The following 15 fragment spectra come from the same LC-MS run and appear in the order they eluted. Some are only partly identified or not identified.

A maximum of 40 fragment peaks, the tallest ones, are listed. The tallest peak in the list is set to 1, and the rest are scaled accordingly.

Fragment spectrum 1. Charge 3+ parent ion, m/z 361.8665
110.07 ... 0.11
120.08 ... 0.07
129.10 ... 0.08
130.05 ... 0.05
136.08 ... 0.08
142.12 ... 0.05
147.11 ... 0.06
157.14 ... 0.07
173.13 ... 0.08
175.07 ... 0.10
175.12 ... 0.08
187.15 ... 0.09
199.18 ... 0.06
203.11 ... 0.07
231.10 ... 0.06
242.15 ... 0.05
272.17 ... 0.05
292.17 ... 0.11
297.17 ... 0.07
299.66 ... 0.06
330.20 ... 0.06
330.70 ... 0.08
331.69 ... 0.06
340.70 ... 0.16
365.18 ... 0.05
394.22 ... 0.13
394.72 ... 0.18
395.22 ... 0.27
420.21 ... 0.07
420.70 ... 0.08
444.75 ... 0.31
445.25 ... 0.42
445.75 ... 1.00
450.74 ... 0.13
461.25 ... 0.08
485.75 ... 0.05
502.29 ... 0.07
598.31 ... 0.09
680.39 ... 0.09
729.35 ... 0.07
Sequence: ILQMHANTR
Conf.: fairly high
Modifications: none
Formula: C45H78N16O13S
Bonds covered: 5 of 8
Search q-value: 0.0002
Assignments: 175.12 y1+; 461.25 y4+; 598.31 y5+; 299.66 y5++; 729.35 y6+; 365.18 y6++; 485.75 y8++; 420.21 y7-H2O++; 420.70 y7-NH3++; 199.18 a2+; 110.07 imm. H

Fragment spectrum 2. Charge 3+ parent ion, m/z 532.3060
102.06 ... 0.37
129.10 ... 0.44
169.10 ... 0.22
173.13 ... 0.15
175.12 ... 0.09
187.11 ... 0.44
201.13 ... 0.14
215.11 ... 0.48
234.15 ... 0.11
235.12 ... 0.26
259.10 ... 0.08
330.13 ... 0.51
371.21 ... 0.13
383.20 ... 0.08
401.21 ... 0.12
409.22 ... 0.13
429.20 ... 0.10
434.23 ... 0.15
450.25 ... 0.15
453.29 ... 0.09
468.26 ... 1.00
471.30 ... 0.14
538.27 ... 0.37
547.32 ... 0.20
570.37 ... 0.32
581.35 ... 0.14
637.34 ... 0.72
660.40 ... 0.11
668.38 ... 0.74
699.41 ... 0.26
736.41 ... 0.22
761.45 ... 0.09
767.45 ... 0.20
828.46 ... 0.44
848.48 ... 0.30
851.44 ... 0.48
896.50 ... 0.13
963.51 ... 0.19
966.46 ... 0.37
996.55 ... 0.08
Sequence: KLGATVEEVSLPHSK
Conf.: high
Modifications: none
Formula: C70H119N19O23
Bonds covered: 9 of 14
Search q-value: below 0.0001
Species: Carnobacterium divergens
Assignments: 234.15 y2+; 371.21 y3+; 468.26 y4+; 581.35 y5+; 668.38 y6+; 767.45 y7+; 896.50 y8+; 471.30 b5+; 570.37 b6+; 699.41 b7+; 828.46 b8+; 129.10 y1-H2O+; 450.25 y4-H2O+; 453.29 b5-H2O+; 996.55 b10-H2O+; 401.21 internal ATVE; 102.06 imm. E
Likely also present: VDDVVEAYR [z=2] - 175.12 y1+; 215.11 b2+; 330.13 b3+; 409.22 y3+; 429.20 b4+; 538.27 y4+; 637.34 y5+; 736.41 y6+; 851.44 y7+; 966.46 y8+

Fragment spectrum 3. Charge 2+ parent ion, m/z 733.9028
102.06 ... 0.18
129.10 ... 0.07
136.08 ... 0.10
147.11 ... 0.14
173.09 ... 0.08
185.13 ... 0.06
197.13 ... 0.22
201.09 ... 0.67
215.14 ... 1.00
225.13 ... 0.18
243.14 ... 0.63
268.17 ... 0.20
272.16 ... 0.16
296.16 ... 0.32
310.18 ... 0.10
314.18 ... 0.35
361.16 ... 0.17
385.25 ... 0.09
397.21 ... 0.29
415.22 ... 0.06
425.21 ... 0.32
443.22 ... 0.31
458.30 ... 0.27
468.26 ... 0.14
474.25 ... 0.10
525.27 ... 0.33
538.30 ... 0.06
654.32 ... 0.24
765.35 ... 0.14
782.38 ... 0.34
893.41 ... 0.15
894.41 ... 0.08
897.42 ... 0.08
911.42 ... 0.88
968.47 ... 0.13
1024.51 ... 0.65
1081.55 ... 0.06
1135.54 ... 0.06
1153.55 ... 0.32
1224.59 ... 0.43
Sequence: LGATVEEVSLPHSK
Conf.: low
Assignments: 147.11 y1+; 468.26 y4+; 129.10 y1-H2O+

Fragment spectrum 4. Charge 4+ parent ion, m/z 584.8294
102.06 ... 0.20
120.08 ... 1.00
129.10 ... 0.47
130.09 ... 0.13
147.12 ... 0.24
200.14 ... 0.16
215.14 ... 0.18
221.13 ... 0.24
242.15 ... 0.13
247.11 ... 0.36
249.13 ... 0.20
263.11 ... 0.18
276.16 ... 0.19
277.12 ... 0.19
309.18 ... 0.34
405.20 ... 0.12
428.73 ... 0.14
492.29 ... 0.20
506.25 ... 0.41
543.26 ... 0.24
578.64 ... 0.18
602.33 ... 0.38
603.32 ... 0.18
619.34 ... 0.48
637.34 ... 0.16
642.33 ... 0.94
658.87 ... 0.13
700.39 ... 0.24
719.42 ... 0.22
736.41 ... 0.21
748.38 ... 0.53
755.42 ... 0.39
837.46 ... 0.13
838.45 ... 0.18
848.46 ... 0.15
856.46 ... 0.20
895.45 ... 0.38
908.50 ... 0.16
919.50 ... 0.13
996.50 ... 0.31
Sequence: KILETAPHSPELTAENLTMIK
Conf.: fairly high
Modifications: none
Formula: C103H174N26O33S
Bonds covered: 7 of 20
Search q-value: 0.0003
Assignments: 147.12 y1+; 492.29 y4+; 719.42 y6+; 848.46 y7+; 919.50 y8+; 602.33 b11++; 658.87 b12++; 129.10 y1-H2O+; 130.09 y1-NH3+; 700.39 b13-H2O++; 736.41 b14-NH3++; 102.06 imm. E
Likely also present: KGANDGVLTFEITEEK [z=3] - 276.16 y2+; 405.20 y3+; 506.25 y4+; 543.26 b6+; 619.34 y5+; 642.33 b7+; 748.38 y6+; 755.42 b8+; 856.46 b9+; 895.45 y7+; 996.50 y8+

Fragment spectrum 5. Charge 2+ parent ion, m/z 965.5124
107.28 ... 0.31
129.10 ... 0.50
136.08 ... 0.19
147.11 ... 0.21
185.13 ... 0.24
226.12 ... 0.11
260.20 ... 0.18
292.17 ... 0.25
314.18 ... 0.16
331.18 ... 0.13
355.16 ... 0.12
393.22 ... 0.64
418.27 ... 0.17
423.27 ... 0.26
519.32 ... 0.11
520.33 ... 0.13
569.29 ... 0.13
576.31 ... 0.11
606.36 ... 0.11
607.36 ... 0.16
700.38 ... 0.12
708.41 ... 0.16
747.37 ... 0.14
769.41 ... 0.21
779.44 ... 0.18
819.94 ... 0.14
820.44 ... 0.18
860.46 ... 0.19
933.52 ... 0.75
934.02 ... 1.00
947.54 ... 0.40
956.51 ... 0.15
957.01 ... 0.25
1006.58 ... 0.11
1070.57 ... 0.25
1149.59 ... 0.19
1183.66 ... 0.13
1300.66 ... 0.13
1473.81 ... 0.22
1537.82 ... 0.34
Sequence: KYTPQEISAM(+15.99)TLQYLK
Conf.: fairly high
Modifications: oxidation on M10
Formula: C87H140N20O27S
Bonds covered: 7 of 15
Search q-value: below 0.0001
Species: Carnobacterium divergens
Assignments: 147.11 y1+; 260.20 y2+; 423.27 y3+; 1070.57 y9+; 1183.66 y10+; 1537.82 y13+; 769.41 y13++; 819.94 y14++; 292.17 b2+; 393.22 b3+; 747.37 b6+; 860.46 b7+; 129.10 y1-H2O+; 1006.58 y9-CH4SO+; 1473.81 y13-CH4SO+; 933.52 parent-CH4SO++; 956.51 parent-H2O++; 957.01 parent-NH3++; 355.16 internal PQE; 136.08 imm. Y; 820.44 y14++ isotope; 934.02 parent-CH4SO++ isotope

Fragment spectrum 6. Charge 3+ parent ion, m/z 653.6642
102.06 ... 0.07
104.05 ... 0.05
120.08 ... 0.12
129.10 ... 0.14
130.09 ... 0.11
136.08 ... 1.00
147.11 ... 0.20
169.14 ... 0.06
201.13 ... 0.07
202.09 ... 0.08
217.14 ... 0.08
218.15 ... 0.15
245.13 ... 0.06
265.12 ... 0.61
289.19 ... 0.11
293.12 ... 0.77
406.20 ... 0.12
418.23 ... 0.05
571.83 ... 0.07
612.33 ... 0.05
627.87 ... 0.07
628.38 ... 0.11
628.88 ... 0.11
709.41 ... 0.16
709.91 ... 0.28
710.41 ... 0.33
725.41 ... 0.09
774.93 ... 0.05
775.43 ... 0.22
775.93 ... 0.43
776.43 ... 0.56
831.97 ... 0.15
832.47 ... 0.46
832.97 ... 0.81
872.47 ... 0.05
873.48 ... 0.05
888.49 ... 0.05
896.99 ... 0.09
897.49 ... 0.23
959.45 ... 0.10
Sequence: DHLVFLFQPAEENASGGK
Conf.: fairly high
Modifications: none
Formula: C88H131N23O28
Bonds covered: 5 of 17
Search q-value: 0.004
Species: Carnobacterium divergens
Assignments: 147.11 y1+; 959.45 y10+; 612.33 b5+; 725.41 b6+; 872.47 b7+; 129.10 y1-H2O+; 130.09 y1-NH3+; 102.06 imm. E; 120.08 imm. F; 873.48 b7+ isotope

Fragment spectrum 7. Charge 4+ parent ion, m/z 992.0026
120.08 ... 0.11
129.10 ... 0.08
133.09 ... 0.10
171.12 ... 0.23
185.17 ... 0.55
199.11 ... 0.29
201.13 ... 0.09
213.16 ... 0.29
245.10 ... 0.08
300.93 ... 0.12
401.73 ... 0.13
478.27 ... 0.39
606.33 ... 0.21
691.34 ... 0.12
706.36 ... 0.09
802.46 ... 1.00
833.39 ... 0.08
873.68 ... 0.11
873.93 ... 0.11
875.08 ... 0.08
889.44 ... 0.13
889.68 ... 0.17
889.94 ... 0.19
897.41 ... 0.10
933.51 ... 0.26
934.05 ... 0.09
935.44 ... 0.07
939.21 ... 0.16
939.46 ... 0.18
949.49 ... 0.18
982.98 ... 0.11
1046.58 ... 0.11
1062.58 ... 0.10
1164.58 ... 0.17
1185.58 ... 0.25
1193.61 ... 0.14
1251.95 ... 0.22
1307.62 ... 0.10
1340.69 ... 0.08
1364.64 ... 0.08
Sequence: VLPTPMM(+15.99)NIINGGSHADNKVDFQEFMIM(+15.99)PVGAPSFK
Conf.: low
Alternatives: VLPTPM(+15.99)MNIINGGSHADNKVDFQEFMIM(+15.99)PVGAPSFK (low)
The site of the modification is ambiguous.
Assignments for the leading candidate: 478.27 y4+; 606.33 y6+; 802.46 y8+; 401.73 y8++; 949.49 y9+; 1062.58 y10+; 1193.61 y11+; 1340.69 y12+; 1185.58 y32+++; 213.16 b2+; 129.10 y1-H2O+; 873.93 b17-H2O++; 185.17 a2+; 171.12 internal PT-CO; 199.11 internal PT; 245.10 internal M(+15.99)P; 120.08 imm. F

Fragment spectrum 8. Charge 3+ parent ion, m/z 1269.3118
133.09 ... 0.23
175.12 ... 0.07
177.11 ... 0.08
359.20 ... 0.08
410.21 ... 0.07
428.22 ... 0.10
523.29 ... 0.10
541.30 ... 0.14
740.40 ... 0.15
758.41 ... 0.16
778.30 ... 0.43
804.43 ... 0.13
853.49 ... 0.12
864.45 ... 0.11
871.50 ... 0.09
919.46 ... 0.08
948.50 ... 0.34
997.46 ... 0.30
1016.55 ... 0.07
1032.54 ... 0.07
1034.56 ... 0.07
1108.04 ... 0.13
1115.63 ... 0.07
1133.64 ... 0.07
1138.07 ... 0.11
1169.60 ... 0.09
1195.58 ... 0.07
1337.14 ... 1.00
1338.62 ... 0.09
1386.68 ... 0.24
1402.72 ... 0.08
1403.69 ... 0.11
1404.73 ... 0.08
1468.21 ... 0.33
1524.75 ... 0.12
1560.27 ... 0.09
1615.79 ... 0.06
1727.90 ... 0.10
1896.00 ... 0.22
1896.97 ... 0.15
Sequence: GSITSIQAIYVPADDYTDPAPATAFAHLDATTNLER
Conf.: fairly high
Modifications: none
Formula: C168H257N43O58
Bonds covered: 15 of 35
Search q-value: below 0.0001
Assignments: 175.12 y1+; 804.43 y7+; 919.46 y8+; 1032.54 y9+; 1169.60 y10+; 1727.90 y16+; 864.45 y16++; 1896.00 y18+; 948.50 y18++; 1138.07 y21++; 1195.58 y22++; 1337.14 y25++; 1386.68 y26++; 1468.21 y27++; 1524.75 y28++; 1560.27 y29++; 359.20 b4+; 758.41 b8+; 871.50 b9+; 1034.56 b10+; 1133.64 b11+; 1615.79 y30-NH3++; 428.22 b5-H2O+; 541.30 b6-H2O+; 740.40 b8-H2O+; 853.49 b9-H2O+; 1016.55 b10-H2O+

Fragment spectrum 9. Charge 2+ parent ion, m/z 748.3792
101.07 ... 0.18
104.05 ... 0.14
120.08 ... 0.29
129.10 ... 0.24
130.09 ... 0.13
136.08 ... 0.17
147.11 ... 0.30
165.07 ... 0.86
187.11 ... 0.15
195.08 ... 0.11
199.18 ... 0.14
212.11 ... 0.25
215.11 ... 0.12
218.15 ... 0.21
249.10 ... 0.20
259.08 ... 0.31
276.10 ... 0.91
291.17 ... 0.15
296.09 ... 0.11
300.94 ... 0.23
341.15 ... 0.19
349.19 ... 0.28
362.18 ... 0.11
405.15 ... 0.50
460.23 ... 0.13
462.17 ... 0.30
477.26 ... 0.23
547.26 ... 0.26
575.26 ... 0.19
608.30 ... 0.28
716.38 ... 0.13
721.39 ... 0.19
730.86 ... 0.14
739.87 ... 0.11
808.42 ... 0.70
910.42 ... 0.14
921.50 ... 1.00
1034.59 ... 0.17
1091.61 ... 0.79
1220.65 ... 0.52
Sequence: M(+15.99)QEGILSLMQMAK
Conf.: high
Modifications: oxidation on M1
Formula: C62H110N16O20S3
Bonds covered: 11 of 12
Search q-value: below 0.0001
Assignments: 147.11 y1+; 218.15 y2+; 349.19 y3+; 477.26 y4+; 608.30 y5+; 721.39 y6+; 808.42 y7+; 921.50 y8+; 1034.59 y9+; 1091.61 y10+; 1220.65 y11+; 276.10 b2+; 405.15 b3+; 462.17 b4+; 575.26 b5+; 129.10 y1-H2O+; 130.09 y1-NH3+; 460.23 y4-NH3+; 212.11 b2-CH4SO+; 259.08 b2-NH3+; 341.15 b3-CH4SO+; 547.26 a5+; 716.38 parent-CH4SO++; 739.87 parent-NH3++; 101.07 imm. Q; 104.05 imm. M

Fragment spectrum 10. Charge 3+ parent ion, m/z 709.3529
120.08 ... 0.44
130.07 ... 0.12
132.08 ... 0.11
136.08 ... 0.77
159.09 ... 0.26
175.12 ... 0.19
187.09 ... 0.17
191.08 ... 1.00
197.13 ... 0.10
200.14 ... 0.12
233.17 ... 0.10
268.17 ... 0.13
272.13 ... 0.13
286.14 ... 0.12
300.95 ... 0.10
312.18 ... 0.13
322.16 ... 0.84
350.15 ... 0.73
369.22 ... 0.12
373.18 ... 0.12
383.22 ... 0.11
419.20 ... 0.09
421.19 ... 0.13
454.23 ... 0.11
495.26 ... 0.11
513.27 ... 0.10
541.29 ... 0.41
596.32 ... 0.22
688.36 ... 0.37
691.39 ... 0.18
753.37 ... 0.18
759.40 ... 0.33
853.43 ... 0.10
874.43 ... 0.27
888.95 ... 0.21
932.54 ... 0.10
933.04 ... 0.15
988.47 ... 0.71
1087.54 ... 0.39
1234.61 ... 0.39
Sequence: YWASLGDVFVNDAFGTAHR
Conf.: high
Modifications: none
Formula: C98H136N26O28
Bonds covered: 13 of 18
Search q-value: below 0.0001
Assignments: 175.12 y1+; 312.18 y2+; 383.22 y3+; 541.29 y5+; 688.36 y6+; 759.40 y7+; 874.43 y8+; 988.47 y9+; 1087.54 y10+; 1234.61 y11+; 753.37 y14++; 853.43 y16++; 888.95 y17++; 350.15 b2+; 421.19 b3+; 322.16 a2+; 272.13 internal GDV; 286.14 internal LGD; 373.18 internal SLGD; 120.08 imm. F; 136.08 imm. Y; 159.09 imm. W

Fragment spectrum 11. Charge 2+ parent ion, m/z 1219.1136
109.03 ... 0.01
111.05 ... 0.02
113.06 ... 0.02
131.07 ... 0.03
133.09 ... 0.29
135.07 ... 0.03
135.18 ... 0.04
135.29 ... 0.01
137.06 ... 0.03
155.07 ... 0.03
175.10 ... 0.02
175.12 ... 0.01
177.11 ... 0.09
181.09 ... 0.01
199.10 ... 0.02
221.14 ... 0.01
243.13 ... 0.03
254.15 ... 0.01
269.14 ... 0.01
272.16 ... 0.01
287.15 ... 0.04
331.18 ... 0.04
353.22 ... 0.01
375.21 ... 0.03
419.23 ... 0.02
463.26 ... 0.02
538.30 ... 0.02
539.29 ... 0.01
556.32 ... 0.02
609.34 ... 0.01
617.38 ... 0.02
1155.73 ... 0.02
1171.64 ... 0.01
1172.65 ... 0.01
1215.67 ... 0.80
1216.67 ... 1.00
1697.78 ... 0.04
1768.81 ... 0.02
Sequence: GITVNAIAPGFIETDMTDELSDK
Conf.: low
Assignments: 1697.78 y15+; 1768.81 y16+; 272.16 b3+; 556.32 b6+; 254.15 b3-H2O+; 353.22 b4-H2O+; 538.30 b6-H2O+

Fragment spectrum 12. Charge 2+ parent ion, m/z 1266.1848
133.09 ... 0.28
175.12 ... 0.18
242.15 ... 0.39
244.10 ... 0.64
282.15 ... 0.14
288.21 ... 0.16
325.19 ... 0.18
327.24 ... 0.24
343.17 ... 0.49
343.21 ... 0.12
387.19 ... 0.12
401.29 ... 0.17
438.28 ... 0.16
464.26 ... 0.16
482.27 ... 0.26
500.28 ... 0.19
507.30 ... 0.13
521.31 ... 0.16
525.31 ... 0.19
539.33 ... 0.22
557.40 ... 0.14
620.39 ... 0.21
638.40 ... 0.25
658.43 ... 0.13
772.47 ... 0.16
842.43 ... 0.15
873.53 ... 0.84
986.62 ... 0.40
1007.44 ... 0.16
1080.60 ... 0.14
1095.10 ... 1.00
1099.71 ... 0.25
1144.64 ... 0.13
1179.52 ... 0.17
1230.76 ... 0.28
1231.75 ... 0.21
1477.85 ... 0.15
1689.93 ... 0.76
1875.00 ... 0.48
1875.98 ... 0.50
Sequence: NEVPTTSLPDGQVITDIFESIKK
Conf.: low
Assignments: 1080.60 y9+; 1477.85 y13+; 1689.93 y15+; 1095.10 y20++; 1144.64 y21++; 244.10 b2+; 343.17 b3+; 842.43 b8+; 387.19 internal PTTS; 500.28 internal PTTSL

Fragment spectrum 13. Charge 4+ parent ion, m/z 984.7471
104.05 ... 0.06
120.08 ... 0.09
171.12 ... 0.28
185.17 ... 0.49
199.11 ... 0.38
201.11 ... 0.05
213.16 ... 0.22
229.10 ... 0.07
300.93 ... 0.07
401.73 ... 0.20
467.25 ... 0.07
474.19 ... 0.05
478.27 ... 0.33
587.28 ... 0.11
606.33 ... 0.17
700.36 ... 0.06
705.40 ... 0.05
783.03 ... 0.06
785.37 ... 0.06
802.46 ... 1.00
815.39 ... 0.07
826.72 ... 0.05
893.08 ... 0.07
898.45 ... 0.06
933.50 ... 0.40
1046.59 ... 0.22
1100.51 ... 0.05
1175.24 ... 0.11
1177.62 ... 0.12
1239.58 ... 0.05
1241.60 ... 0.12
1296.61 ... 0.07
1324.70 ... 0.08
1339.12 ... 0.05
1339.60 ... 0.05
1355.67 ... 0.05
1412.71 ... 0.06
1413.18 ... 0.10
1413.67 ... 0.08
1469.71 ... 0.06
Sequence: VLPVPM(+15.99)M(+15.99)NIINGGSHADNSIDFQEFMIMPVGAPSFK
Conf.: fairly high
Modifications: oxidation on M6 and oxidation on M7
Formula: C175H271N43O52S4
Bonds covered: 9 of 35
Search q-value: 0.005
Species: Brochothrix thermosphacta
Assignments: 478.27 y4+; 606.33 y6+; 705.40 y7+; 802.46 y8+; 401.73 y8++; 933.50 y9+; 467.25 y9++; 1046.59 y10+; 1177.62 y11+; 1324.70 y12+; 213.16 b2+; 185.17 a2+; 201.11 internal MP-CO; 229.10 internal MP; 104.05 imm. M; 120.08 imm. F

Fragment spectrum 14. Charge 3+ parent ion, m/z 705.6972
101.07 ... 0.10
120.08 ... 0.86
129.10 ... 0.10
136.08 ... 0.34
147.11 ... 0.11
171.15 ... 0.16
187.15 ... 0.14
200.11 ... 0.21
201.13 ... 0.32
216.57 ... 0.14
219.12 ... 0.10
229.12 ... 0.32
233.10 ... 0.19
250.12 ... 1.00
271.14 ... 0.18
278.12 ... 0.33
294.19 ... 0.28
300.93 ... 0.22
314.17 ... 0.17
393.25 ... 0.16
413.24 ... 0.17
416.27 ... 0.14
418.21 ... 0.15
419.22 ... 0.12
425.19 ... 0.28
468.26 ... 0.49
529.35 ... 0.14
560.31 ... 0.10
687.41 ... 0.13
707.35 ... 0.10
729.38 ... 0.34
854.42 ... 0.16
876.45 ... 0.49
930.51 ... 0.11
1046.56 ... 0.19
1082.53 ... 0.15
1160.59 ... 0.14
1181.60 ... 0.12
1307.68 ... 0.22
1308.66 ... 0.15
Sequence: NYFAAQIFNGLFGGFPHSK
Conf.: fairly high
Modifications: none
Formula: C102H139N25O25
Bonds covered: 9 of 18
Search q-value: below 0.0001
Assignments: 147.11 y1+; 468.26 y4+; 729.38 y7+; 876.45 y8+; 1046.56 y10+; 1160.59 y11+; 1307.68 y12+; 278.12 b2+; 425.19 b3+; 129.10 y1-H2O+; 250.12 a2+; 200.11 internal AQ; 219.12 internal FA; 271.14 internal AAQ; 418.21 internal FAAQ; 101.07 imm. Q; 120.08 imm. F; 136.08 imm. Y

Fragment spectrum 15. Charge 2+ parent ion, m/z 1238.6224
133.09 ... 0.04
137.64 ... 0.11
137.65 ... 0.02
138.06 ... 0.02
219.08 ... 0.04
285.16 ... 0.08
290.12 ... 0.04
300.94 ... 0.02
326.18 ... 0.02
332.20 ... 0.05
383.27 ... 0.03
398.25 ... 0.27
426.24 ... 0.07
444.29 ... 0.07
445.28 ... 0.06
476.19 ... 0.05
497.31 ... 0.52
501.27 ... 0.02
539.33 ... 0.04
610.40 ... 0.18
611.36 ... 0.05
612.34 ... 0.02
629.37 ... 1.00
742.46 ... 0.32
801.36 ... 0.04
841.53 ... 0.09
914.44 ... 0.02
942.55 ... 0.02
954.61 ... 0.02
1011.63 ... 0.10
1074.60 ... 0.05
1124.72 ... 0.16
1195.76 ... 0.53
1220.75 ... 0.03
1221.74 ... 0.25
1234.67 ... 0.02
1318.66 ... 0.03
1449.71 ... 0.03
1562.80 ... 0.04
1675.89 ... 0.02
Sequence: AM(+15.99)AADPDIILMDEPFSALDPISK
Conf.: fairly high
Modifications: oxidation on M2
Formula: C109H174N24O37S2
Bonds covered: 9 of 22
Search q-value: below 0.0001
Assignments: 444.29 y4+; 1074.60 y10+; 1318.66 y12+; 1449.71 y13+; 1562.80 y14+; 1675.89 y15+; 219.08 b2+; 290.12 b3+; 476.19 b5+; 801.36 b8+; 914.44 b9+

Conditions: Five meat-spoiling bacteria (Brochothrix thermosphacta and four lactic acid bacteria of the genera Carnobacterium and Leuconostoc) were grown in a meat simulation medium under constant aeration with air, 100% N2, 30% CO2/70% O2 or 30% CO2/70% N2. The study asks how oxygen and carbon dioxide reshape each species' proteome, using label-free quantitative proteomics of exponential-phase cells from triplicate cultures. Sample details: material: bacterial cells; medium: meat simulation medium; time: exponential growth phase. Cleavage enzyme: trypsin. Instrument: Q Exactive HF-X, HCD.